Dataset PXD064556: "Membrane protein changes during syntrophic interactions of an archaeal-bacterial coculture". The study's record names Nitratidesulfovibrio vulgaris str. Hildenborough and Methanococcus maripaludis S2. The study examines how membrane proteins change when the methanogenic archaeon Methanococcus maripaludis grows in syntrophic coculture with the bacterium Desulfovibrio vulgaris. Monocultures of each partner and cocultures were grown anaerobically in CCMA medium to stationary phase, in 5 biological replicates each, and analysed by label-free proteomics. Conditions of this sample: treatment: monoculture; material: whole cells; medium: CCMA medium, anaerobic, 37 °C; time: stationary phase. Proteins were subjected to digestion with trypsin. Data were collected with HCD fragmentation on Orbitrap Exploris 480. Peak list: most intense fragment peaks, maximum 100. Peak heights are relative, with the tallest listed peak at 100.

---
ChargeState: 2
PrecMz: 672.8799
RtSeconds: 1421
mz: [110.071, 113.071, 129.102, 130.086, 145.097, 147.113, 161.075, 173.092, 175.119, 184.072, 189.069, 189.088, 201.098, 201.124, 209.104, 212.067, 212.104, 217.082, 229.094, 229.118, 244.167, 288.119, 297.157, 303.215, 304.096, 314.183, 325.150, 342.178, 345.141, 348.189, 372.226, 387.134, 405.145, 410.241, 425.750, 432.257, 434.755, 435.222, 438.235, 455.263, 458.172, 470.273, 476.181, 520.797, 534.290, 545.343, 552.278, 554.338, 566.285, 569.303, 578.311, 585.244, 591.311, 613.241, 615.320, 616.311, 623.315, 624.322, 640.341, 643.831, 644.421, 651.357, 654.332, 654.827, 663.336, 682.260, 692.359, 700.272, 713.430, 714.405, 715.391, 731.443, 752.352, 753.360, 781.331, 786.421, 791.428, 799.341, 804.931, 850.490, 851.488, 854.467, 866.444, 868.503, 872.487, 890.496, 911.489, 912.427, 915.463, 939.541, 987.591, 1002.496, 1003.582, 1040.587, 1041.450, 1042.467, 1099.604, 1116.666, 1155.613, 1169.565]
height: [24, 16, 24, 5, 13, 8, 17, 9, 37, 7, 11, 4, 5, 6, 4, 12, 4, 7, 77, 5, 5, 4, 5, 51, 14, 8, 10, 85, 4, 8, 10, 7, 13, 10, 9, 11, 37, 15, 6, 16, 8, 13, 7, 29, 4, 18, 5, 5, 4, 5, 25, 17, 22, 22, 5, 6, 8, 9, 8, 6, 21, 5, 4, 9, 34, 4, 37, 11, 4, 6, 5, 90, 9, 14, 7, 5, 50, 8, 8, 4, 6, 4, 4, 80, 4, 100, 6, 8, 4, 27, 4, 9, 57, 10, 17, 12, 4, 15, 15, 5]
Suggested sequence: NNLIVVTGVSGSGK
Estimated confidence: secure, 99%
Not ruled out: none close
Formula: C57H101N17O20; Calculated monoisotopic mass: 1343.7409 Da; Error: +3.2 ppm; Intensity explained: 36%; Bonds covered: 10 of 13; Source protein: UvrABC system protein A (uvrA, Q6LZA0); Location: 24-37; Organism: Methanococcus maripaludis; Order taken from the database: G11-G13
Labelled peaks: 890.496 [y10] | 342.178 [b3] | 229.094 [b2] | 1003.582 [y11] | 791.428 [y9] | 692.359 [y8] | 129.102 [y1-H2O] | 591.311 [y7] | 455.263 [b4] | 1116.666 [y12] | 435.222 [y5] | 212.067 [b2-NH3] | 325.150 [b3-NH3] | 147.113 [y1] | 314.183 [a3] | 348.189 [y4] | 438.235 [b4-NH3] | 201.098 [a2] | 130.086 [y1-NH3] | 534.290 [y6] | 872.487 [y10-H2O]